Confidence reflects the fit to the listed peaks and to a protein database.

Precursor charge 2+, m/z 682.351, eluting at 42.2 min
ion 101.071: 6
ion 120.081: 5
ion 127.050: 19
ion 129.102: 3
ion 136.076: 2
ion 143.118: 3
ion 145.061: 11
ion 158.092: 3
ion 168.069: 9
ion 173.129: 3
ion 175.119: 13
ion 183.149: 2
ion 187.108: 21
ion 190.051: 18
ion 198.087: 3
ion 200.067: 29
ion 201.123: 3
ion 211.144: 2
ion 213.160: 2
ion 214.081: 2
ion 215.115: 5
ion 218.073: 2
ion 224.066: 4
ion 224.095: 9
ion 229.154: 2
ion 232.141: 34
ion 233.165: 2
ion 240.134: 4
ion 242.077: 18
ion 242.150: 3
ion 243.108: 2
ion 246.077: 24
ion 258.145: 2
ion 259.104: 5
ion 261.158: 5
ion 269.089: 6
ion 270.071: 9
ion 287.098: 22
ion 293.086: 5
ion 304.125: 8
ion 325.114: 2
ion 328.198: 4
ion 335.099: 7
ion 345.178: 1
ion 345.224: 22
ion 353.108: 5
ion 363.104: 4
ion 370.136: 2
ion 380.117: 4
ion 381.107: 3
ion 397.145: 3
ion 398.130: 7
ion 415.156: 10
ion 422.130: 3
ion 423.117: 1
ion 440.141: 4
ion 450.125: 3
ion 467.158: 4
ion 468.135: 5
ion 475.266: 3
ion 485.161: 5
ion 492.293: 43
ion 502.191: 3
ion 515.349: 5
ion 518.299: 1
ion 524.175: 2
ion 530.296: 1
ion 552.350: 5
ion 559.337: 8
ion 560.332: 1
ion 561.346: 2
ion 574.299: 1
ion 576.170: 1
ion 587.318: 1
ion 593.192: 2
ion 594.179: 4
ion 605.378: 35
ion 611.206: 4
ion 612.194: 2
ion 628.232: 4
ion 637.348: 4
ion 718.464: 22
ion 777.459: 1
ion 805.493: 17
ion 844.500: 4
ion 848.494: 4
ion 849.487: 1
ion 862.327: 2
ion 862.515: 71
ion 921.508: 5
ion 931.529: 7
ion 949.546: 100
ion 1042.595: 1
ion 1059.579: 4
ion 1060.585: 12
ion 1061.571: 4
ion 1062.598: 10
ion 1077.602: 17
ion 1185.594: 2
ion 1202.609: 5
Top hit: (cam)-DNQSGSLLFIGR
Confidence: 60%
Alternatives: D(cam)NQSGSLLFIGR (5%)
Positional isomers that this scan does not fully resolve.
Fragment annotation under the best match:
m/z 101.071: immonium Q
m/z 120.081: immonium F
m/z 145.061: a1
m/z 158.092: y1-17
m/z 173.129: int(SL-28)
m/z 175.119: y1
m/z 201.123: int(SL)
m/z 215.115: y2-17
m/z 232.141: y2
m/z 233.165: int(LF-28)
m/z 240.134: int(GSL-18)
m/z 243.108: int(NQ)
m/z 258.145: int(GSL)
m/z 259.104: a2
m/z 261.158: int(LF)
m/z 269.089: b2-18
m/z 270.071: b2-17
m/z 287.098: b2
m/z 328.198: y3-17
m/z 345.178: int(SGSL)
m/z 345.224: y3
m/z 397.145: b3-18
m/z 398.130: b3-17
m/z 415.156: b3
m/z 475.266: y4-17
m/z 485.161: b4-17
m/z 492.293: y4
m/z 502.191: b4
m/z 530.296: y10-18^2
m/z 587.318: y11-18^2
m/z 605.378: y5
m/z 628.232: b6-18
m/z 718.464: y6
m/z 805.493: y7
m/z 844.500: y8-18
m/z 862.515: y8
m/z 931.529: y9-18
m/z 949.546: y9
m/z 1060.585: y10-17
m/z 1077.602: y10

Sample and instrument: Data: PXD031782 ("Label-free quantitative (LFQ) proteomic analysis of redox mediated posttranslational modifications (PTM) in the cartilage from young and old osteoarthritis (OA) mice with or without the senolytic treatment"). Organism(s): Mus musculus. The study asks whether intra-articular senolytic treatment (UBX0101, a p53/MDM2 interaction inhibitor) changes oxidative post-translational modifications (advanced glycation and lipoxidation end products) and protein abundance in knee joint cartilage of young and aged mice with surgically induced osteoarthritis. Young (10 week) and aged (19 month) male mice received anterior cruciate ligament transection and then vehicle or UBX0101 injections, and cartilage proteins were analysed by label-free proteomics. Cartilage digested with hyaluronidase and collagenase, sequential 1 M NaCl then guanidine HCl extraction, SDS-PAGE and trypsin digestion; label-free LC-MS/MS on Q Exactive HF with open search for oxidative PTMs. Conditions of this sample: strain: C57BL/6; material: knee joint cartilage; health: osteoarthritis (anterior cruciate ligament transection). Proteolysis was carried out with trypsin. The data come from Q Exactive HF.